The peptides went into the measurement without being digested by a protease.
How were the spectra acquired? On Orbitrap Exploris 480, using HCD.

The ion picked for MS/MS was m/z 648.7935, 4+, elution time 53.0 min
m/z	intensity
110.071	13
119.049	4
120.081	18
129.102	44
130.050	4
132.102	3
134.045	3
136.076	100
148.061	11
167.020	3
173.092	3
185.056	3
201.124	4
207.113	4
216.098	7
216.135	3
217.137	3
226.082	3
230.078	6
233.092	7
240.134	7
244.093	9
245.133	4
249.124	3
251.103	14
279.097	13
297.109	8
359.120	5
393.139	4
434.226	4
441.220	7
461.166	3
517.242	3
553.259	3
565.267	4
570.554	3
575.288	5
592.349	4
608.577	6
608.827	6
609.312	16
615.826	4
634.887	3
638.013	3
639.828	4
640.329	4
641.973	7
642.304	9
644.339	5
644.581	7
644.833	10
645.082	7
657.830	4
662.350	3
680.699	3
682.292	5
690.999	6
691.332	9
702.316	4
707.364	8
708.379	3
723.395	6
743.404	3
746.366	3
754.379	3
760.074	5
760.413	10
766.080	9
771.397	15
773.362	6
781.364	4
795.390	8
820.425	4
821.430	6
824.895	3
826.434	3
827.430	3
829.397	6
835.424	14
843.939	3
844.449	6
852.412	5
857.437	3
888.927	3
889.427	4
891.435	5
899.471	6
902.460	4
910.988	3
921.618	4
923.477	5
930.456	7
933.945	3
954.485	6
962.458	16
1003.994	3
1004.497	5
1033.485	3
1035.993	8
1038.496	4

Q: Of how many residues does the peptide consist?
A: The peptide has 22 residues.

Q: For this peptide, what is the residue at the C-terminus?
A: E = glutamate.

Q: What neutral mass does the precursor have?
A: The expression (m/z − 1.00728) × 4 evaluates to 2591.145 Da.

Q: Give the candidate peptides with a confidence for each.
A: YDNEFGYSNRVVDLM[Oxidation]AHMASKE
Assignment confidence: almost certain

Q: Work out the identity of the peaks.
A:
- 136.08: immonium Y
- 120.08: immonium F
- 962.46: y17^2
- 251.10: a2
- 279.10: b2
- 110.07: immonium H
- 148.06: y1
- 691.33: y18^3 13C
- 642.30: y17^3 13C
- 1035.99: y18^2
- 930.46: y17-CH4SO^2
- 641.97: y17^3
- 773.36: y7
- 691.00: y18^3
- 359.12: int DNE
- 1004.50: y18-CH4SO^2 13C
- 852.41: y15^2
- 565.27: y5
- 434.23: y4
- 130.05: y1-H2O
- 702.32: y6
- 393.14: b3
- 517.24: y9^2
- 1033.49: y9
- 1003.99: y18-CH4SO^2
- 933.95: y16^2
- 173.09: y3-H2O^2